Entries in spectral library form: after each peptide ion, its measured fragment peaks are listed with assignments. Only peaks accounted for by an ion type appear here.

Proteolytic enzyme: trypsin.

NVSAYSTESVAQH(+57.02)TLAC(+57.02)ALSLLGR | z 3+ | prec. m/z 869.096
136.079 <17.02%> <imm Y>
169.099 <34.04%> <internal VS-H2O>
175.121 <21.28%> <y1>
186.122 <100.00%> <a2>
187.108 <17.02%> <internal VS>
214.118 <55.73%> <b2>
215.116 <23.56%> <y2-NH3>
232.140 <30.21%> <y2>
345.231 <18.21%> <y3>
354.172 <17.02%> <b4-H2O>
394.186 <12.76%> <internal AQH(+57.02)>
545.335 <42.98%> <y5>
658.416 <34.12%> <y6>
729.468 <26.68%> <y7>
784.414 <31.08%> <y14(2+)>
833.948 <21.28%> <y15(2+)>
877.480 <26.72%> <y16(2+)>
889.499 <25.53%> <y8>
1036.018 <25.69%> <y19(2+)>
1073.596 <40.58%> <y10>
1117.580 <25.53%> <y20(2+)>
1153.068 <29.79%> <y21(2+)>
1174.667 <29.87%> <y11>
1196.599 <38.71%> <y22(2+)>
1368.739 <17.02%> <y12>
1496.799 <18.25%> <y13>
1882.986 <21.28%> <y17>
Confidence: 0.90